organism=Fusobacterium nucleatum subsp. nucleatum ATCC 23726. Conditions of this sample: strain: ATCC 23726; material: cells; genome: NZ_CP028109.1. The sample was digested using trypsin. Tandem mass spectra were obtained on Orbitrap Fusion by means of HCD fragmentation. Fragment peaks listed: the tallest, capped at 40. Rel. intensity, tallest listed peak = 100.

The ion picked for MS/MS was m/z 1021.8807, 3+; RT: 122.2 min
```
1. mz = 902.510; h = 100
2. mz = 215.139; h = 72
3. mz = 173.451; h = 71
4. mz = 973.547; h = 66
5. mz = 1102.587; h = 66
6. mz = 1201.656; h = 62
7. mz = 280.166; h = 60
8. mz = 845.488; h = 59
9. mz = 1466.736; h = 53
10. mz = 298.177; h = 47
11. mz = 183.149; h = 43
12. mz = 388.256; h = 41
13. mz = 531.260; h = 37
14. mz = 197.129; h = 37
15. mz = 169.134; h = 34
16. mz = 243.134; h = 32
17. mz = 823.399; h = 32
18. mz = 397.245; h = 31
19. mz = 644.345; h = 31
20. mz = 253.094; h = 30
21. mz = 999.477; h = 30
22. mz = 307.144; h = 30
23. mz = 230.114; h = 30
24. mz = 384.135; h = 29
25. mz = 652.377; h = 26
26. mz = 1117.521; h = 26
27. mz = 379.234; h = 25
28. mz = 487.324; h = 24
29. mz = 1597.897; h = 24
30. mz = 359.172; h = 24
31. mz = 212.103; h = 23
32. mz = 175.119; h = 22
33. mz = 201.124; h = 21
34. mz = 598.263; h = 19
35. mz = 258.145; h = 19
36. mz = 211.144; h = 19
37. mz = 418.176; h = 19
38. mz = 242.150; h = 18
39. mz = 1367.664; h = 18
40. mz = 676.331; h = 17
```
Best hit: IGMTQIFEDGKFVPVTVVEAGPNFVLQK - strong
PTMs: none
Precursor error: +1.7 ppm
Matched intensity: 64%
Cleavages seen: 11 of 27
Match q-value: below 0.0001
Peak assignments:
| m/z | ion |
|---|---|
| 169.134 | internal VP-CO |
| 197.129 | internal VP |
| 201.124 | internal VT |
| 212.103 | internal PN |
| 230.114 | internal TQ |
| 242.150 | internal QI |
| 258.145 | y2-NH3 |
| 280.166 | internal PVT-H2O |
| 298.177 | internal PVT |
| 359.172 | internal PNF |
| 388.256 | y3 |
| 397.245 | internal VPVT |
| 418.176 | internal GMTQ |
| 487.324 | y4 |
| 531.260 | b5 |
| 644.345 | b6 |
| 845.488 | y7 |
| 902.510 | y8 |
| 973.547 | y9 |
| 1102.587 | y10 |
| 1201.656 | y11 |
| 1367.664 | b12 |
| 1466.736 | b13 |
| 1597.897 | y15 |